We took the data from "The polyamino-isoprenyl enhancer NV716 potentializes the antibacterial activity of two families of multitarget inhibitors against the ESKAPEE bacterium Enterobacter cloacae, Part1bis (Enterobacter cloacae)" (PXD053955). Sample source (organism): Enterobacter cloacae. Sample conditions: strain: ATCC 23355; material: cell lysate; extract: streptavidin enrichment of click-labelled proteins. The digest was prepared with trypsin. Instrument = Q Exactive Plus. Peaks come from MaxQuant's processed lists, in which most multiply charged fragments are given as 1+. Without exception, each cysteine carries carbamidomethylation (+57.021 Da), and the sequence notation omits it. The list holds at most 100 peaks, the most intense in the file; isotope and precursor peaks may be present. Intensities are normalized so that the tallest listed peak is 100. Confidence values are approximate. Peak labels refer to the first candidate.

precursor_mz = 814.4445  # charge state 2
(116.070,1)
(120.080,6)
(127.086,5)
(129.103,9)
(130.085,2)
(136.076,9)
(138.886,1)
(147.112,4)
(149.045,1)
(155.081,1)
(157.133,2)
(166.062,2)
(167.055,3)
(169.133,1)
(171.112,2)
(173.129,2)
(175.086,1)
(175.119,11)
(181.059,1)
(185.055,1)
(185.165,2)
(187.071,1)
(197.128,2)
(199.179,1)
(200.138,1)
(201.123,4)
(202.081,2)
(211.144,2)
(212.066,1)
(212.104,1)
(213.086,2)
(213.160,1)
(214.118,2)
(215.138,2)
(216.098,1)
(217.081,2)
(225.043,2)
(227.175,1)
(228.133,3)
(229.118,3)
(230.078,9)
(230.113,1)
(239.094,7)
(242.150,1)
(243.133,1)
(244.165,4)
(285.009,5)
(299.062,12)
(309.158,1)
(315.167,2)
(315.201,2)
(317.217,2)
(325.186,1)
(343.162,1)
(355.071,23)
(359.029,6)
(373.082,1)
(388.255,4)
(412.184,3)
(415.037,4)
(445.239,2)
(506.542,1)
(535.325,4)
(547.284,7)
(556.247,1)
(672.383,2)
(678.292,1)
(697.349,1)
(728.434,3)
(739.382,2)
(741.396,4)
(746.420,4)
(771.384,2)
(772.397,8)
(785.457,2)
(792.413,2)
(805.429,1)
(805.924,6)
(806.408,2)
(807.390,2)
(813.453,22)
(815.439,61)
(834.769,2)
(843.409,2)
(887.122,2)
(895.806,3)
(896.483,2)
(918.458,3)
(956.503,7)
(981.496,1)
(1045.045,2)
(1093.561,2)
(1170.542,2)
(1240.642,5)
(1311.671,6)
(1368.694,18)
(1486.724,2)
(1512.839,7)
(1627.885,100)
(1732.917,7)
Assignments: [(147.112, "y1"), (317.217, "y3"), (388.255, "y4"), (535.325, "y5"), (672.383, "y6"), (785.457, "y7"), (1512.839, "y13"), (843.409, "b7"), (956.503, "b8"), (1093.561, "b9"), (547.284, "b9^2+"), (1240.642, "b10"), (1311.671, "b11"), (1368.694, "b12"), (741.396, "b13^2+"), (129.103, "y1-H2O"), (130.085, "y1-NH3"), (805.429, "precursor-H2O^2+"), (805.924, "precursor-NH3^2+"), (1627.885, "precursor"), (242.150, "int. AGL"), (120.080, "Imm-F")]
Peptide candidates:
- DREIETVIHFAGLK 0.99
Molecular formula: C73H118N20O22
Theoretical neutral mass: 1626.8730 Da
Error: +0.9 ppm
Bond coverage: 8 of 13
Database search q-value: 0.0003
Source protein: UDP-glucose 4-epimerase (galE, A0A7H8UJB7)
Location: 71-84
Order not fixed by the main ion series: R2-V7